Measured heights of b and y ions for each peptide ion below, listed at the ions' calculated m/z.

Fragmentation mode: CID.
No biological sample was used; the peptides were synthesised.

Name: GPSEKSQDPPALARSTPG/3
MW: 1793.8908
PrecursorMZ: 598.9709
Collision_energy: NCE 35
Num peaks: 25
173.092 62 y2
371.156 12 b4
415.188 99 b8++
435.246 111 y9++
463.714 74 b9++
483.772 925 y10++
499.251 12 b5
512.241 86 b10++
517.273 37 y5
547.759 148 b11++
588.310 136 y6
639.820 25 b13++
701.394 148 y7
712.878 25 y14++
714.342 37 b7
717.870 49 b14++
761.386 62 b15++
772.431 99 y8
777.400 49 y15++
811.910 999 b16++
820.916 99 y16++
829.369 493 b8
869.484 173 y9
926.421 37 b9
966.537 74 y10

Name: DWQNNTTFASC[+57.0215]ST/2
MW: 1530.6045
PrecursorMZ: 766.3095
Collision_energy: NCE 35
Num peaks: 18
302.114 77 b2
367.128 154 y3
430.172 115 b3
454.160 461 y4
525.197 653 y5
544.215 115 b4
658.258 576 b5
672.266 999 y6
759.306 192 b6
773.313 115 y7
860.353 307 b7
874.361 461 y8
988.404 154 y9
1007.422 576 b8
1078.459 653 b9
1102.447 231 y10
1165.491 192 b10
1325.521 115 b11

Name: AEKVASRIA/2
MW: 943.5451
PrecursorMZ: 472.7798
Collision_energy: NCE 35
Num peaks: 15
201.087 50 b2
203.139 20 y2
329.182 130 b3
359.240 40 y3
371.714 90 b7++
372.740 889 y7++
428.250 819 b4
437.261 130 y8++
446.272 210 y4
499.287 90 b5
517.309 999 y5
586.320 10 b6
616.378 809 y6
742.421 30 b7
744.473 120 y7

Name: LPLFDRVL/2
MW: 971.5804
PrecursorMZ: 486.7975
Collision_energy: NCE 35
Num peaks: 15
211.144 140 b2
324.228 60 b3
371.716 20 b6++
381.729 70 y6++
387.271 40 y3
421.250 280 b7++
430.255 999 y7++
471.297 40 b4
502.298 120 y4
586.324 10 b5
649.367 240 y5
742.425 10 b6
762.451 250 y6
841.493 80 b7
859.504 60 y7

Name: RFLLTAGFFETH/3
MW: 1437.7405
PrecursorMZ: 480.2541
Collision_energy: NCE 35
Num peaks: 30
156.077 141 y1
257.124 115 y2
267.121 218 y4++
304.177 26 b2
316.200 77 b5++
340.656 487 y5++
351.719 243 b6++
369.166 397 y6++
380.229 640 b7++
386.167 320 y3
404.685 410 y7++
417.261 166 b3
453.763 653 b8++
455.209 371 y8++
511.751 51 y9++
527.298 256 b9++
530.345 243 b4
533.235 999 y4
568.293 205 y10++
591.819 230 b10++
631.393 218 b5
641.827 141 y11++
642.343 179 b11++
680.304 487 y5
702.430 243 b6
737.325 512 y6
759.451 384 b7
808.362 77 y7
906.520 77 b8
909.410 26 y8

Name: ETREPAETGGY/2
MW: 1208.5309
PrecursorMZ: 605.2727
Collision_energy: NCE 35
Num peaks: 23
182.081 230 y1
231.098 10 b2
239.103 360 y2
296.124 290 y3
387.199 100 b3
397.172 999 y4
457.714 30 b8++
486.225 160 b9++
490.228 80 y9++
514.736 879 b10++
516.241 340 b4
526.214 220 y5
540.751 30 y10++
597.251 30 y6
613.294 20 b5
684.331 290 b6
694.304 440 y7
813.374 899 b7
823.347 90 y8
914.421 400 b8
971.443 250 b9
979.448 80 y9
1028.464 260 b10

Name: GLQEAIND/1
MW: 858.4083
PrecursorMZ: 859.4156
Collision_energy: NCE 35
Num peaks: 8
299.171 20 b3
428.214 50 b4
432.209 30 y4
499.251 320 b5
561.251 50 y5
612.335 999 b6
689.310 60 y6
726.378 250 b7

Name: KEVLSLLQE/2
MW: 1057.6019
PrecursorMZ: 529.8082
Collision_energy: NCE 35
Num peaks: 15
258.145 310 b2
276.119 340 y2
357.213 210 b3
389.203 260 y3
392.252 270 b7++
456.282 310 b8++
470.297 759 b4
502.287 350 y4
557.329 460 b5
589.319 529 y5
670.413 679 b6
702.403 210 y6
783.497 999 b7
801.472 40 y7
911.556 889 b8

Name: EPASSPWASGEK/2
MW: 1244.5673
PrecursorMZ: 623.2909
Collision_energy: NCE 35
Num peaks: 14
333.177 70 y3
339.166 30 y6++
387.693 20 y7++
420.209 150 y4
431.209 20 y8++
474.725 30 y9++
491.246 150 y5
510.243 130 y10++
677.325 30 y6
774.378 999 y7
861.410 350 y8
913.405 20 b9
948.442 110 y9
1019.479 30 y10